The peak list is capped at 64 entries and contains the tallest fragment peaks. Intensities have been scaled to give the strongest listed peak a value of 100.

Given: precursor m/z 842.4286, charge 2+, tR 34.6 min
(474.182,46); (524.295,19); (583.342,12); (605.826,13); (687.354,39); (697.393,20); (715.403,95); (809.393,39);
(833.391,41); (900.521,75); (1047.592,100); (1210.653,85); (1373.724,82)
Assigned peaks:
- 715.40: y7
- 900.52: y9
- 1047.59: y10
- 524.30: y10^2+
- 1210.65: y11
- 605.83: y11^2+
- 1373.72: y12
- 687.35: y12^2+
- 697.39: y7-18
Interpretation: FYYYFGKPIETAGK (0.90)
Theoretical neutral mass: 1682.8344 Da
Mass error: +4.9 ppm

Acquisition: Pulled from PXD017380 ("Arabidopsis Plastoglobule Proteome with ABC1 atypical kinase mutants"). The material is from Arabidopsis thaliana. The sample: strain: Col-0; time: 2.5 weeks growth; medium: soil, 16 hour photoperiod. The sample was digested using trypsin. What were the spectra measured on? Q Exactive.